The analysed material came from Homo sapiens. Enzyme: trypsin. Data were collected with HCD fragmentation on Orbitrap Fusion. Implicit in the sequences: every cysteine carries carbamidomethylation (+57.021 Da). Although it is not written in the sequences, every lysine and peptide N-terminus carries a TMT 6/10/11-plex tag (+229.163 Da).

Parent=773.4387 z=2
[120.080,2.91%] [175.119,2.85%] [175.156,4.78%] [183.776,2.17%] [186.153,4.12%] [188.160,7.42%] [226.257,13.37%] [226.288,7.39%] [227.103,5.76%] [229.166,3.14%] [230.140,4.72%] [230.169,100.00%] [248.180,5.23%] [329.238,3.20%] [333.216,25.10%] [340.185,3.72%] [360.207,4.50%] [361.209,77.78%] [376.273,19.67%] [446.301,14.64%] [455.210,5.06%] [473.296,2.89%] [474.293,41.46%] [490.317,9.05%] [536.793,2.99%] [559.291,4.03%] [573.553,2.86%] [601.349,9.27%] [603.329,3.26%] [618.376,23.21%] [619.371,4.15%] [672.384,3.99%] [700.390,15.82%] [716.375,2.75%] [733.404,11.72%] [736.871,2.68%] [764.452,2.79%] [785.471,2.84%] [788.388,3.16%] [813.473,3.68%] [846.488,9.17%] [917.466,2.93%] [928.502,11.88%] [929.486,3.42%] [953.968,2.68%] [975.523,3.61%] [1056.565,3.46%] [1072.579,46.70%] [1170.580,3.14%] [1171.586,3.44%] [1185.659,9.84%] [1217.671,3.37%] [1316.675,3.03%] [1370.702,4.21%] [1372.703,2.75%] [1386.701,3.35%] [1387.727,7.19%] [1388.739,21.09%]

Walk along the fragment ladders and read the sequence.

The precursor's neutral mass is 1544.863 Da, given m/z 773.4387 and charge 2+.

y series, reading in from the C-terminus, initial value water plus a proton (19.018):
y1 376.273: +357.255 = K(+229.16)
y2 490.317: +114.044 = N
y3 618.376: +128.059 = Q
y4 733.404: +115.028 = D
y5 846.488: +113.084 = L/I
y6 975.523: +129.035 = E
y7 1072.579: +97.056 = P
y8 1185.659: +113.080 = L/I
Mass difference, last y ion to MH+: 360.21 = M with the terminal +229.16

b ladder, starting at 1.007 for a proton, read from the N-terminus:
b1 361.209: +360.202 = M with the terminal +229.16
b2 474.293: +113.084 = L/I
b4 700.390: +226.097 = a gap, perhaps E + P
b5 813.473: +113.083 = L/I
b6 928.502: +115.029 = D
b7 1056.565: +128.063 = Q
How far from the last b ion to MH+ minus water? 471.29 = a gap, perhaps K(+229.16) + N

With a calculated mass of 1544.864 Da, MLPEIDQNK is the matched peptide. The steps do not tell L from I, so the letters chosen there are not shown by the ladders.

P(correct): 99%
Fragment ions: whole tag 230.169; b1 361.209; y7 1072.579; b2 474.293; a1 333.216; y3 618.376; y1 376.273; b4 700.390; a2 446.301; b6 928.502; y4 733.404; y8 1185.659; y3-17 601.349; y5 846.488; y2 490.317; int PE 227.103; int PEID 455.210; int LPE 340.185; b5 813.473; y6 975.523; b7 1056.565; b8+i 1171.586; b8 1170.580; y7^2 536.793; y2-17 473.296; y4-17 716.375